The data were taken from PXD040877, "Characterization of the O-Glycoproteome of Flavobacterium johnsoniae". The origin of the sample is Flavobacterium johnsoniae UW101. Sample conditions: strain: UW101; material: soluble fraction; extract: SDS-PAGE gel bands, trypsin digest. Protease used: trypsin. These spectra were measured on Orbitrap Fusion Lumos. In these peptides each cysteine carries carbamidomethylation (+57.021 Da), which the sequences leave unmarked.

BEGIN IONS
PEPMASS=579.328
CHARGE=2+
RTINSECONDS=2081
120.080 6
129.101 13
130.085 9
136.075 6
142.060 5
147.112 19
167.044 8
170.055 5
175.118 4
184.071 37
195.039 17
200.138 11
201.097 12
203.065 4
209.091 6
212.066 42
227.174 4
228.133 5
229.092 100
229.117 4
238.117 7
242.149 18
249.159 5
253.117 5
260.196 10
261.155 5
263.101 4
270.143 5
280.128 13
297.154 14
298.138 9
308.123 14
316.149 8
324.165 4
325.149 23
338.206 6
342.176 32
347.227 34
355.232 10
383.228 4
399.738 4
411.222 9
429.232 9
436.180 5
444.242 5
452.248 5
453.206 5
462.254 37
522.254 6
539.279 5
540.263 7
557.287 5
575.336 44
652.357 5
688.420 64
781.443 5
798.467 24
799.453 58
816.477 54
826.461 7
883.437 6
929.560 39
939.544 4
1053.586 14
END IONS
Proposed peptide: NNIQLLDSLK (firm)
Modified residues: none | Formula: C50H88N14O17 | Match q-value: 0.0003 | Observed mass: 1156.641 Da
Peak labels: 129.101 -> y1-H2O, 130.085 -> y1-NH3, 147.112 -> y1, 200.138 -> internal NI-CO, 201.097 -> a2, 203.065 -> internal DS, 212.066 -> b2-NH3, 227.174 -> internal LL, 228.133 -> internal NI, 229.092 -> b2, 229.117 -> internal LD, 242.149 -> internal IQ, 260.196 -> y2, 298.138 -> internal LDS-H2O, 316.149 -> internal LDS, 324.165 -> b3-H2O, 325.149 -> b3-NH3, 342.176 -> b3, 347.227 -> y3, 355.232 -> internal IQL, 399.738 -> y7-H2O^2+, 429.232 -> internal LLDS, 444.242 -> y4-H2O, 453.206 -> b4-NH3, 462.254 -> y4, 575.336 -> y5, 688.420 -> y6, 798.467 -> y7-H2O, 799.453 -> y7-NH3, 816.477 -> y7, 929.560 -> y8